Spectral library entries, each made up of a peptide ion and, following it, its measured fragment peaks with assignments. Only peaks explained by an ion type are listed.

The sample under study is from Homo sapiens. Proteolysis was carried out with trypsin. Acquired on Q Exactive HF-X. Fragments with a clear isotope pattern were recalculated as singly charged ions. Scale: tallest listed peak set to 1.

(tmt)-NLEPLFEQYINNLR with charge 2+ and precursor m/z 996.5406
BEGIN PEAKS
120.081 : 0.054 <imm(F)>
136.076 : 0.081 <imm(Y)>
175.119 : 0.101 <y1+>
230.170 : 1.000 <whole tag>
316.219 : 0.039 <a1+>
344.213 : 0.217 <b1+>
429.304 : 0.088 <a2+>
457.298 : 0.135 <b2+>
558.347 : 0.086 <a3+>
586.342 : 0.296 <b3+>
796.479 : 0.069 <b5+>
1049.537 : 0.037 <y8+>
1072.588 : 0.082 <b7+>
1196.607 : 0.043 <y9+>
1200.646 : 0.039 <b8+>
1406.742 : 0.341 <y11+>
1517.784 : 0.309 <y12-H2O+>
1535.785 : 0.055 <y12+>
1817.963 : 0.080 <b13+>
END PEAKS
Assignment confidence: very strong, 99%

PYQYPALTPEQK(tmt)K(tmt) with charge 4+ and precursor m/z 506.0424
BEGIN PEAKS
101.071 : 0.074 <imm(Q)>
136.076 : 0.158 <imm(Y)>
230.170 : 0.325 <whole tag>
233.128 : 0.124 <a2+>
261.123 : 0.091 <b2+>
376.276 : 0.221 <y1+>
389.182 : 0.272 <b3+>
524.250 : 0.046 <a4+>
552.245 : 0.172 <b4+>
649.298 : 0.036 <b5+>
720.336 : 0.105 <b6+>
733.533 : 0.057 <y2+>
861.593 : 0.232 <y3+>
990.635 : 0.251 <y4+>
1087.688 : 1.000 <y5+>
1188.737 : 0.094 <y6+>
1451.898 : 0.042 <y9-H2O+>
END PEAKS
Assignment confidence: very strong, 99%